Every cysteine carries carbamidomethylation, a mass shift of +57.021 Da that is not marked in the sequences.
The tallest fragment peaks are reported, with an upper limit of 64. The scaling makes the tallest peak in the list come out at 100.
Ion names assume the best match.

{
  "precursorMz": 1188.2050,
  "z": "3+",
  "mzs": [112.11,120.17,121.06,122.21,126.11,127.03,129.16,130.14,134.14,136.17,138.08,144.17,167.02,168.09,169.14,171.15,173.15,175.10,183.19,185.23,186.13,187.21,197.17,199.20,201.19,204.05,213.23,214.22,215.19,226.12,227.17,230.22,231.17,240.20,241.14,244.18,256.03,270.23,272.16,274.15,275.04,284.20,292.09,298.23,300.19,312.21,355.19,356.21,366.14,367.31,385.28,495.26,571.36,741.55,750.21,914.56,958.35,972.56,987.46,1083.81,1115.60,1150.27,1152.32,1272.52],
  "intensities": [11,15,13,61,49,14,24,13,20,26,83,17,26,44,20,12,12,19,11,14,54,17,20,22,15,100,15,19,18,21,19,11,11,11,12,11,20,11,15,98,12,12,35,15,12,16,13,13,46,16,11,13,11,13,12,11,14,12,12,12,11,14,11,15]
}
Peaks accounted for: none made
Rank 1: no peptide assigned
Precursor neutral mass: 3561.593 Da

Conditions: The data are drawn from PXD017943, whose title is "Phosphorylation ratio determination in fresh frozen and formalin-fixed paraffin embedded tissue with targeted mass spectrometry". The sample material stems from Homo sapiens. Sample details: material: formalin-fixed paraffin-embedded brain tissue; clinical group: normal brain. MS instrument: Orbitrap Fusion Lumos. Fragment masses are of low resolution, good to about 0.5 m/z.